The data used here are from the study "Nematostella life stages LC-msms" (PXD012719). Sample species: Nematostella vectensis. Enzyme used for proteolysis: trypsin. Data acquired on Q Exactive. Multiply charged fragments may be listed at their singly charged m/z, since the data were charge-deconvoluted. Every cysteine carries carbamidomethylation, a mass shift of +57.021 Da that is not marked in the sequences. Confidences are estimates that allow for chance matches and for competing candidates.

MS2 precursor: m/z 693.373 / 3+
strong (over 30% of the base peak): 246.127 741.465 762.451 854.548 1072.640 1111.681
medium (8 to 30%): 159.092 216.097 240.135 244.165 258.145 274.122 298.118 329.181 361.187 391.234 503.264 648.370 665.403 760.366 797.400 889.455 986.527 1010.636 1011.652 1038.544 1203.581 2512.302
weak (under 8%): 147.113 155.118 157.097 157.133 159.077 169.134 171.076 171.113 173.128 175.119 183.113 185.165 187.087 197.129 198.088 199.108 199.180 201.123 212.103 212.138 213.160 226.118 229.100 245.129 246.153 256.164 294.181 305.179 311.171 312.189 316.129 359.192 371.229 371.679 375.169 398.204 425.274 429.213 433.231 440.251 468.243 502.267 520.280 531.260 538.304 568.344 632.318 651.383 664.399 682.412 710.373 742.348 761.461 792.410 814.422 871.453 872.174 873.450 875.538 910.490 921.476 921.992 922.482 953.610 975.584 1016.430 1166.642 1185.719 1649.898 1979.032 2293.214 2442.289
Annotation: y1 (147.113), imm. W (159.092), y2 (244.165), b2-H2O (298.118), b2 (316.129), b3 (429.213), y5 (568.344), y6-NH3 (648.370), y6 (665.403), y7 (762.451), y8 (875.538), b10 (1203.581), y15 (1649.898)
Best match: [Acetyl]-SWLFGVNKDNLPPPNLPK
Confidence in the match: 90%
Mods: acetylation on the N-terminus | Formula: C98H148N24O26 | Calculated monoisotopic mass: 2077.0997 Da | Matched intensity: 14% | Cleavages seen: 8 of 17 | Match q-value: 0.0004 | Species: Nematostella vectensis | Measured neutral mass: 2077.097 Da | Residues the ladder does not order: S1-W2, F4-N10, P14-L16